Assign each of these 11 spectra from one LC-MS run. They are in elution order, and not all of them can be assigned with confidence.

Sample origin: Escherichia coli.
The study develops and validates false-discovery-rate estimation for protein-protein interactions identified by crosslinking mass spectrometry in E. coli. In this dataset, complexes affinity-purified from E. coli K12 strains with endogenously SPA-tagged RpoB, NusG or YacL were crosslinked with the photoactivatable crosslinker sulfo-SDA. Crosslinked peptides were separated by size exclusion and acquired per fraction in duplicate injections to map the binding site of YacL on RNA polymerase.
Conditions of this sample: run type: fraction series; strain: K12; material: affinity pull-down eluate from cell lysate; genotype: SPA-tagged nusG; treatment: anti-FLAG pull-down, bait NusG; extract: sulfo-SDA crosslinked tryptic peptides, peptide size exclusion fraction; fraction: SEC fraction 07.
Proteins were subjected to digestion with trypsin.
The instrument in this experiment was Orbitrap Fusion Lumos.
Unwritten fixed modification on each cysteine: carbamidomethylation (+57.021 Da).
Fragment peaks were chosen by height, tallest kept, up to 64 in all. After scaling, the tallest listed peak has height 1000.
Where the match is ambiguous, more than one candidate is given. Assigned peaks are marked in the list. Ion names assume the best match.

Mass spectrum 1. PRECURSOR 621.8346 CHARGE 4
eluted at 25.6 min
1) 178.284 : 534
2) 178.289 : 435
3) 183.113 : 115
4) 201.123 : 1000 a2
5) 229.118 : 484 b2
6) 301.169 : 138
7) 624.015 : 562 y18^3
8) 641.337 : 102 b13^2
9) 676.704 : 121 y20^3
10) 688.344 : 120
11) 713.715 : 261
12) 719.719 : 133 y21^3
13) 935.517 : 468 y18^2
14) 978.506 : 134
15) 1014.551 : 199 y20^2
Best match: DLVESAPAALKEGVSKDDAEALKK, probability 60%

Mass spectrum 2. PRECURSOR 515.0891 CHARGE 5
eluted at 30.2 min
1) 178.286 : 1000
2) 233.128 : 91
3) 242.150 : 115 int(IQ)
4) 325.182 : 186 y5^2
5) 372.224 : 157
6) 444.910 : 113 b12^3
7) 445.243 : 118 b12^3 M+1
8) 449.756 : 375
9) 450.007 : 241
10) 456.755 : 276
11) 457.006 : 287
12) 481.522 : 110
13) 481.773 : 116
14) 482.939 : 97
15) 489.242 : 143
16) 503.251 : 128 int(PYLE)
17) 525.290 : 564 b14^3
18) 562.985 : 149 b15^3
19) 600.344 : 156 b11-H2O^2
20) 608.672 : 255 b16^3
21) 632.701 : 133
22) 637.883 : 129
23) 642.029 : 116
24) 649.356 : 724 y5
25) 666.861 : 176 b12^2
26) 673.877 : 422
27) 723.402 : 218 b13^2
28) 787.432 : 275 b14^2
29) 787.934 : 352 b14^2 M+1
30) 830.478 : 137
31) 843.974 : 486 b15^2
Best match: IGRLDRIGQAHDIQIHVPYLEK, probability 90%
Bond coverage: 6 of 21
From protein: RNA polymerase-associated protein RapA (rapA, P60241)
Residues: 594-615
Organism: Escherichia coli

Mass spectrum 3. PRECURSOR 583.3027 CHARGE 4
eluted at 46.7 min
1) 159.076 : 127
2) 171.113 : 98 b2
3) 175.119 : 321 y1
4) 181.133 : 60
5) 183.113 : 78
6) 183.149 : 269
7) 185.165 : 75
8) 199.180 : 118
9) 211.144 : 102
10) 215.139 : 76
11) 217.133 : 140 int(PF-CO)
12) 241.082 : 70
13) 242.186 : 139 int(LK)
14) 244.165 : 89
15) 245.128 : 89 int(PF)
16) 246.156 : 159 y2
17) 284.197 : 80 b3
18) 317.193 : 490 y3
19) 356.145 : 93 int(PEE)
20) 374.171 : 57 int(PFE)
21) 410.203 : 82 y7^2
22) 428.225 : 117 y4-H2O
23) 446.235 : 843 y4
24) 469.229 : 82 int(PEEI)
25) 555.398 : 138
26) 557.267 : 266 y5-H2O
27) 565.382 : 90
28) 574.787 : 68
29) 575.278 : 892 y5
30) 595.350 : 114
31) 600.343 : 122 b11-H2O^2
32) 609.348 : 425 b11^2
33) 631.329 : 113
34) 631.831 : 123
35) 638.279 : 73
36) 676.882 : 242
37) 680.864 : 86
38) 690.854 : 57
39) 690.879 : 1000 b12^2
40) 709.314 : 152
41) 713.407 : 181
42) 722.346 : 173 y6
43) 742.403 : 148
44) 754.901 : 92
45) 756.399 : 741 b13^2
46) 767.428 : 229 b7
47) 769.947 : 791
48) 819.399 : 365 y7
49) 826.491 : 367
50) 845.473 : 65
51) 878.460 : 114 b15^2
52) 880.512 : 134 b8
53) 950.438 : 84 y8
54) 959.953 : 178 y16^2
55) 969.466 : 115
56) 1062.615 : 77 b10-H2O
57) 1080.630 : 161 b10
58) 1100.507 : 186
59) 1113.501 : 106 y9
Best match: GLLKPEEIVTHYMPFEEAAR, probability 99%
Bond coverage: 15 of 19
From protein: Uncharacterized zinc-type alcohol dehydrogenase-like protein YbdR (ybdR, P77316)
Residues: 350-369
Organism: Escherichia coli

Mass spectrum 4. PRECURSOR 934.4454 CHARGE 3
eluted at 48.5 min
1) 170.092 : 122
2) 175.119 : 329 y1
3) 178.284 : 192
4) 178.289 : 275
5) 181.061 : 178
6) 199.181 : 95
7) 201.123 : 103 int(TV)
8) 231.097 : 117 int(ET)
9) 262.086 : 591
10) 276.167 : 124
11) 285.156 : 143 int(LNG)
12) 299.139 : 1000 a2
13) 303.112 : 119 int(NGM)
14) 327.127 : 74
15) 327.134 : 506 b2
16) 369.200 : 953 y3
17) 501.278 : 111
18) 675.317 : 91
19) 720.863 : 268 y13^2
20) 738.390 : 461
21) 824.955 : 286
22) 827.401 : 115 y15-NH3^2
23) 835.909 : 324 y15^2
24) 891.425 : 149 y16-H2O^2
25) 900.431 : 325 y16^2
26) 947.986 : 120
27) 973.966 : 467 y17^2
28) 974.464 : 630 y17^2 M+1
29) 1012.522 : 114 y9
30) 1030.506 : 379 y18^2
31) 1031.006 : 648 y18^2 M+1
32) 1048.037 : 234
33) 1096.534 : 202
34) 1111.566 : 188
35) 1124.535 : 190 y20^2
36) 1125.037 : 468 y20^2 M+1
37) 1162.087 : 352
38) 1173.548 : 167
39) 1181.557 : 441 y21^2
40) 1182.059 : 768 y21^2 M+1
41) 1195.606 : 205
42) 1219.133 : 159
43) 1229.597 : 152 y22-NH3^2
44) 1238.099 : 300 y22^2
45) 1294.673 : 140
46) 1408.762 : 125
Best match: YYLNGMLFETEGEELRTVATDGHR, probability 90%
Bond coverage: 11 of 23
From protein: Beta sliding clamp (dnaN, P0A990)
Residues: 153-176
Organism: Escherichia coli

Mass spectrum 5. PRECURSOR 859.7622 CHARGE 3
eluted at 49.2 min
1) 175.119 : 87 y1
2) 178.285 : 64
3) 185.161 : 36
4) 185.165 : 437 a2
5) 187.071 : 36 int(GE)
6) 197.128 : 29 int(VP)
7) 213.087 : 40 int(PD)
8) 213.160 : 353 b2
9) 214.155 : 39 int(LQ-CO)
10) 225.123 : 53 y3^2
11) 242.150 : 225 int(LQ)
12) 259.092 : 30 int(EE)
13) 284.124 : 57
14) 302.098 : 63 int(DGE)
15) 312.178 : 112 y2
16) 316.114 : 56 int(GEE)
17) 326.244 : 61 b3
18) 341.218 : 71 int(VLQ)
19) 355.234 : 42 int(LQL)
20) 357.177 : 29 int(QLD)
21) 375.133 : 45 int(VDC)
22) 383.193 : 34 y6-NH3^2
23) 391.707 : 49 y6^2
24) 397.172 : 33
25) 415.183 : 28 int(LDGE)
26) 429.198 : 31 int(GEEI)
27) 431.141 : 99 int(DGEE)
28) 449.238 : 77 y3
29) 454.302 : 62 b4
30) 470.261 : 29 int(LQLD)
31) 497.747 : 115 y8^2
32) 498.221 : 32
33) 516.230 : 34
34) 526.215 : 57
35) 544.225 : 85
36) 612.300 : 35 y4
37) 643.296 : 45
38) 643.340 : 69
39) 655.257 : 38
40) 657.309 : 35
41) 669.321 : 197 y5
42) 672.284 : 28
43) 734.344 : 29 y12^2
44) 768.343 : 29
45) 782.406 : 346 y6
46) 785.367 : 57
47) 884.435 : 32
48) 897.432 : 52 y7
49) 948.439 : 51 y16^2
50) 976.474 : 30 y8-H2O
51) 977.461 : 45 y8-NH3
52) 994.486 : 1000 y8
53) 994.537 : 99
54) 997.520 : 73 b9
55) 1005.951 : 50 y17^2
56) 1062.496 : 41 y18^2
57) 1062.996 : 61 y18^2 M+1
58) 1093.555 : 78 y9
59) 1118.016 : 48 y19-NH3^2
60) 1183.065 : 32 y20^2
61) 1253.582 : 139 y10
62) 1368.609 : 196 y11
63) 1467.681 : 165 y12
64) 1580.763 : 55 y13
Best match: IVLQLDGEEIVDCVPDIGYHHR, probability 99%
Bond coverage: 18 of 21
From protein: NADH-quinone oxidoreductase subunit C/D (nuoC, Q8XCW9)
Residues: 233-254
Organism: Escherichia coli

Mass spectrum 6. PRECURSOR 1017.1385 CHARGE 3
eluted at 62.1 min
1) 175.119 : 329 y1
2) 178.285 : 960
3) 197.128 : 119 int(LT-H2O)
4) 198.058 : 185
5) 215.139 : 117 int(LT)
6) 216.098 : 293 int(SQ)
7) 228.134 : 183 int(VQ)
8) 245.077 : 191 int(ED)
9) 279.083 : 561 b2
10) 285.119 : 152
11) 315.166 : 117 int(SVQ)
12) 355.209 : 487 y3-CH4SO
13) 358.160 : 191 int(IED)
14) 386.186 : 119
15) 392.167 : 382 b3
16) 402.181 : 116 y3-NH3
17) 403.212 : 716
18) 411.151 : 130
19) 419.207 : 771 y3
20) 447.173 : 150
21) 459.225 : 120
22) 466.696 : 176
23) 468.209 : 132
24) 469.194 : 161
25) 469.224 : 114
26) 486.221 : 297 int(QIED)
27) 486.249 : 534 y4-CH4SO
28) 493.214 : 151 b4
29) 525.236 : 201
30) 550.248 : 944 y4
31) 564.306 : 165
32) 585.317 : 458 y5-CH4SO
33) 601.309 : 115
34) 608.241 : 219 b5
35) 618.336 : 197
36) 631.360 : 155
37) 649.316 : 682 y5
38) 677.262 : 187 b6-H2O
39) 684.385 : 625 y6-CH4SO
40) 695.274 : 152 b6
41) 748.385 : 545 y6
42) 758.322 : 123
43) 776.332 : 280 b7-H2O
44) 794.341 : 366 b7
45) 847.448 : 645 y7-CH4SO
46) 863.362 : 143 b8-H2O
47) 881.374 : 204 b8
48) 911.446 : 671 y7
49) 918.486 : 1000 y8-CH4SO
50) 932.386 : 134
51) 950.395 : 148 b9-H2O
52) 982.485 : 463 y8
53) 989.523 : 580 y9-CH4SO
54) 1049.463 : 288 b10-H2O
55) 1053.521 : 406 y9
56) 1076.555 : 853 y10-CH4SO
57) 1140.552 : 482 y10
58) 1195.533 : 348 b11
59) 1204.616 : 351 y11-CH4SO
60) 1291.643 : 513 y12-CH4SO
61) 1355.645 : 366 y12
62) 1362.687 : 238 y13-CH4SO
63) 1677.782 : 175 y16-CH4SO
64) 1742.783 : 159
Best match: M[Oxidation]MLTDSVSSVQIEDAASQSAAYVVMPM[Oxidation]R, probability 35%; alternatively M[Oxidation]MLTDSVSSVQIEDAASQSAAYVVM[Oxidation]PMR, probability 25%; alternatively MM[Oxidation]LTDSVSSVQIEDAASQSAAYVVMPM[Oxidation]R, probability 20%; alternatively MM[Oxidation]LTDSVSSVQIEDAASQSAAYVVM[Oxidation]PMR, probability 15%
Too few site-determining ions to place the modification firmly.
From protein: Beta sliding clamp (dnaN, P0A990)
Residues: 338-365
Organism: Escherichia coli

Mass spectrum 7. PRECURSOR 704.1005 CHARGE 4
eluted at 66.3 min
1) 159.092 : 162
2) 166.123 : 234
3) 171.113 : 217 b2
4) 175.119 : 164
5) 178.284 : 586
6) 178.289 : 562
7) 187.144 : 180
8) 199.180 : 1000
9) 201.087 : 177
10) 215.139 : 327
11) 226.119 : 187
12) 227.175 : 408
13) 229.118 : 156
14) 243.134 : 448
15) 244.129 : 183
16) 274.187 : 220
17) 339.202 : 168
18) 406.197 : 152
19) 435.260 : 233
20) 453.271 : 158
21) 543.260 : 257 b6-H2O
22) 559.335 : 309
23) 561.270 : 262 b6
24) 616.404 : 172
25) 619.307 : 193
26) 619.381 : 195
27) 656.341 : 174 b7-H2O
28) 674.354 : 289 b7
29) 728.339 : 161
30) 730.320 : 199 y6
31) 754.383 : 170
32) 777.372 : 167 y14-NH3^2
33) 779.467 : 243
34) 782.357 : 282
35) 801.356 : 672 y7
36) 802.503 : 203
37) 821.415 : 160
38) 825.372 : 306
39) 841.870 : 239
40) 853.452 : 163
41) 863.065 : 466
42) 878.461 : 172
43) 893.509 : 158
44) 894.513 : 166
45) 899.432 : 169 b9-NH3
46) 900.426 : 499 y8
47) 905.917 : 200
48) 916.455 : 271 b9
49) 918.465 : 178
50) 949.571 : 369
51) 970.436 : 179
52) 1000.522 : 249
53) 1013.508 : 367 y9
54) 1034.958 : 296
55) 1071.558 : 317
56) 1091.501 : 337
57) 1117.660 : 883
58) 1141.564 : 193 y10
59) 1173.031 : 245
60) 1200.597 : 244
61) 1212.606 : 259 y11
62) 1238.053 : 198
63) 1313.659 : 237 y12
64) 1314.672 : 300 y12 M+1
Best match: LGAM[Oxidation]ATINQVIDQETAQLVAEEMGHK, probability 90%
Bond coverage: 11 of 25
From protein: Translation initiation factor IF-2 (infB, P0A706)
Residues: 339-364
Organism: Escherichia coli

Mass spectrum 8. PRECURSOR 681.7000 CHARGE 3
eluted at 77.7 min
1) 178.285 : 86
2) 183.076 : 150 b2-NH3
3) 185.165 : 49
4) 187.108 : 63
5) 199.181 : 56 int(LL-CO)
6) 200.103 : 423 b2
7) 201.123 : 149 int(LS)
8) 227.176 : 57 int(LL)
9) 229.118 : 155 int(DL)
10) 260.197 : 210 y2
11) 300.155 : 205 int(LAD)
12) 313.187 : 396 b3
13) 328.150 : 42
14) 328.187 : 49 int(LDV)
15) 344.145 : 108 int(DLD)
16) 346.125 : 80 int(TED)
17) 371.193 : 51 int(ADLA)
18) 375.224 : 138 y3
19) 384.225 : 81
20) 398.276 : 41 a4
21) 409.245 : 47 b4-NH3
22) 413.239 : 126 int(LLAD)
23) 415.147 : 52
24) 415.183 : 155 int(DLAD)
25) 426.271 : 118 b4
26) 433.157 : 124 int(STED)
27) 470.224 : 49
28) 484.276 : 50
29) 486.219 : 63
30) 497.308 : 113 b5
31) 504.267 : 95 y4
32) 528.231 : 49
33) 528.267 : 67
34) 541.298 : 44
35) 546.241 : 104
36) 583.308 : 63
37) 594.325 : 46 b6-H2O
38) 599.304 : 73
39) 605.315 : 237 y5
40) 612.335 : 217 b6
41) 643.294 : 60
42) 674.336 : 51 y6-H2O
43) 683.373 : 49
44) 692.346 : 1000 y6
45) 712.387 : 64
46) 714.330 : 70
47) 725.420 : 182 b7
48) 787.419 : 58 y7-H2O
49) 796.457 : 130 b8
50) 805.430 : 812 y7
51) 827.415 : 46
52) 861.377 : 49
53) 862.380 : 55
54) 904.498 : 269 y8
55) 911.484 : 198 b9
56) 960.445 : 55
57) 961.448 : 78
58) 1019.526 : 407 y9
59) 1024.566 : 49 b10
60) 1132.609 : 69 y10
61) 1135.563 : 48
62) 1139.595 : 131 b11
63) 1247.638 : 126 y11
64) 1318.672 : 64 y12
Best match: AQLLADLADLDVLSTEDLK, probability 99%
Bond coverage: 16 of 18
From protein: Acetyl-coenzyme A carboxylase carboxyl transferase subunit alpha (accA, P0ABD6)
Residues: 288-306
Organism: Escherichia coli

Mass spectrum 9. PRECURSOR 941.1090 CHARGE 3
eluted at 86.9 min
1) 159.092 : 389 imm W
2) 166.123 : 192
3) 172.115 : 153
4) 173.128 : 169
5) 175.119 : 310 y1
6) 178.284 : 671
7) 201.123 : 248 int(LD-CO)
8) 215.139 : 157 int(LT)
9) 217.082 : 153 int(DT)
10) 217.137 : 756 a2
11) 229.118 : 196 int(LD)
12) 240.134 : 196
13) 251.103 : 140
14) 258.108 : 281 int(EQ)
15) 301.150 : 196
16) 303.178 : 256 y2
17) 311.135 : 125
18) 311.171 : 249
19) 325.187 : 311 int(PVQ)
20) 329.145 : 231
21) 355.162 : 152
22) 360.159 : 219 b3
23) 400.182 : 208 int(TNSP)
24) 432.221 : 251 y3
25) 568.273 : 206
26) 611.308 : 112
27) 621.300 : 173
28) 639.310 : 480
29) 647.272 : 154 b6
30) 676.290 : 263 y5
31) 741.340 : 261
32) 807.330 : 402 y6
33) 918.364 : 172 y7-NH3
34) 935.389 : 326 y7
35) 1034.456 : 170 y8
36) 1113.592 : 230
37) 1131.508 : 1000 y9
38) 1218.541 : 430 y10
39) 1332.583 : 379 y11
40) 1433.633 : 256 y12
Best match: MLDTADLLDTWLTNSPVQMEDEQR, probability 99%
Bond coverage: 13 of 23
From protein: Uncharacterized protein YebG (yebG, P0ACZ1)
Residues: 31-54
Organism: Escherichia coli

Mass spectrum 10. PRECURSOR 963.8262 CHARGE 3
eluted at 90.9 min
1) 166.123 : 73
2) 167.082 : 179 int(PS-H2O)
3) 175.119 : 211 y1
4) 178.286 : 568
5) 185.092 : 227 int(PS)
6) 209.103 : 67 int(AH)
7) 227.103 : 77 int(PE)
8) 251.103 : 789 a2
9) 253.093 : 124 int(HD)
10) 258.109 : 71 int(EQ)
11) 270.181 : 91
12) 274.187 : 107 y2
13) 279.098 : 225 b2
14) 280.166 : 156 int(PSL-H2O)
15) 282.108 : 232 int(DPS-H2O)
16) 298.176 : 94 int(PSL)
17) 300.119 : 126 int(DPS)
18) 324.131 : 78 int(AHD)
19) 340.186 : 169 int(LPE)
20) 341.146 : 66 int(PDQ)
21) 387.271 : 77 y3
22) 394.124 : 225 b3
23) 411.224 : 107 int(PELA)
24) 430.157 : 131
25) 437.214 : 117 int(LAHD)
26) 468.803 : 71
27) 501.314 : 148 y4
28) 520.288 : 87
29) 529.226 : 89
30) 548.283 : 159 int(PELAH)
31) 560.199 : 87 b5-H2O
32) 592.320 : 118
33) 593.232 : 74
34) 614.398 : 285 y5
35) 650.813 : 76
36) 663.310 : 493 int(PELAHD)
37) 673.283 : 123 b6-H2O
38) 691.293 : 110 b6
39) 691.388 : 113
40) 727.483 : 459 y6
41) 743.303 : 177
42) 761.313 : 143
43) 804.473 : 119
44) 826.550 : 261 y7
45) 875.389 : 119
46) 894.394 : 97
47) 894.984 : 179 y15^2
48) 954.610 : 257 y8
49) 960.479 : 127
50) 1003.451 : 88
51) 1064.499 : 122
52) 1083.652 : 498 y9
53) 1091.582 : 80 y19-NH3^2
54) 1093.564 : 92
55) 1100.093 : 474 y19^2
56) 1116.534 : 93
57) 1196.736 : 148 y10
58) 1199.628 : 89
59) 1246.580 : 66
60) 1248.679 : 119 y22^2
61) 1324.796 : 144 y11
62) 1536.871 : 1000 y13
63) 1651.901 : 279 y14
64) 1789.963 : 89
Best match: DYDPSLPELAHDPDQIEQVLLNIVR, probability 99%
Bond coverage: 17 of 24
From protein: Sensory histidine kinase/phosphatase NtrB (glnL, P0AFB6)
Residues: 223-247
Organism: Escherichia coli

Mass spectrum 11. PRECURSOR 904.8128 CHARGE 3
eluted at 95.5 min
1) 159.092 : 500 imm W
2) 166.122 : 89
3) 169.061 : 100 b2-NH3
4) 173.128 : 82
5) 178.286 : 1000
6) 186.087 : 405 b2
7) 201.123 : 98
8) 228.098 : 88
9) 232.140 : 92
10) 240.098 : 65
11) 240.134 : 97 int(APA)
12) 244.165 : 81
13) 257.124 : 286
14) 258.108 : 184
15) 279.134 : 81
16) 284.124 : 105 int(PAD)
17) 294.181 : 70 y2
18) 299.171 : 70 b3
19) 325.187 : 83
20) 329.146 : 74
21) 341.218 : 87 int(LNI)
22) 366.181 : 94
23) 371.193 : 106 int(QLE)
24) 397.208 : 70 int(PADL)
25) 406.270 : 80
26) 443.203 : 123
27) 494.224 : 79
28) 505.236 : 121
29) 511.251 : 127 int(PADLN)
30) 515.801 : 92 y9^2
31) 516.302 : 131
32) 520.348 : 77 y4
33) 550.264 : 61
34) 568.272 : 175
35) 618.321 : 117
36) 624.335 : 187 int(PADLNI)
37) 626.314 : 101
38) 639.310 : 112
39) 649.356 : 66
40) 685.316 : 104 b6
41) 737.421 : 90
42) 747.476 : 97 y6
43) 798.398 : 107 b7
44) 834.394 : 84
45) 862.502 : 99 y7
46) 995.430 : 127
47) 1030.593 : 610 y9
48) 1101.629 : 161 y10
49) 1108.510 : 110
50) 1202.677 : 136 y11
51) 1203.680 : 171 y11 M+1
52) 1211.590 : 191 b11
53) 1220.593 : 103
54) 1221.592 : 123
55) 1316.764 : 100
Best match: GQLEQEILDNAWLTAPADLNILFK, probability 99%
Bond coverage: 12 of 23
From protein: UPF0301 protein YqgE (yqgE, Q8XCW1)
Residues: 136-159
Organism: Escherichia coli